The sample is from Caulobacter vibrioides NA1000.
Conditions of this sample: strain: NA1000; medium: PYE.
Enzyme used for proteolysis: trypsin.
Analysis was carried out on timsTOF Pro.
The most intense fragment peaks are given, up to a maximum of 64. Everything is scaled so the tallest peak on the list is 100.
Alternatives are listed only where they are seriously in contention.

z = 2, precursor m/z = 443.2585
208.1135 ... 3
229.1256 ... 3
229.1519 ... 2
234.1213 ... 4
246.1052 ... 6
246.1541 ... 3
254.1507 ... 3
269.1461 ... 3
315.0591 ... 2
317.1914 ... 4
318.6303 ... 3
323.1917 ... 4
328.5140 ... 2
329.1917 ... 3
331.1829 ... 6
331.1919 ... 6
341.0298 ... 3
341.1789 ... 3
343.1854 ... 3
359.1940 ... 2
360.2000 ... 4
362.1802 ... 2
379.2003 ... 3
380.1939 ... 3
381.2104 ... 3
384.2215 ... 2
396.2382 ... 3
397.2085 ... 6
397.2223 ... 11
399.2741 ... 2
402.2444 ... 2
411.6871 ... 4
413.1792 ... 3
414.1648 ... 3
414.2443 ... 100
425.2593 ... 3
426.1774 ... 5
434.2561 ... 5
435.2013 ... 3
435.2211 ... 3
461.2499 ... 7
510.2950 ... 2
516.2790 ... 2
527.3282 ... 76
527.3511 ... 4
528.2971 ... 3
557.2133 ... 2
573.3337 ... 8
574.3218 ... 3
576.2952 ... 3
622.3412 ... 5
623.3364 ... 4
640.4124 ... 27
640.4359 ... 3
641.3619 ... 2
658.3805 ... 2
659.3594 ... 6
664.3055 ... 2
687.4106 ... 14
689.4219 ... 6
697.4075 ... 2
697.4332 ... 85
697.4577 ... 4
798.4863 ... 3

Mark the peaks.
* 246.1541 = y2+
* 317.1914 = y3+
* 414.2443 = y4+
* 527.3282 = y5+
* 640.4124 = y6+
* 697.4332 = y7+
* 798.4863 = y8+
* 246.1052 = b3+
* 359.1940 = b4+
* 229.1256 = y2-NH3+
* 397.2223 = y4-NH3+
* 510.2950 = y5-NH3+
* 341.1789 = b4-H2O+
* 434.2561 = parent-H2O++

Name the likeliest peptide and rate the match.
STGILPAAR
Confidence: 99%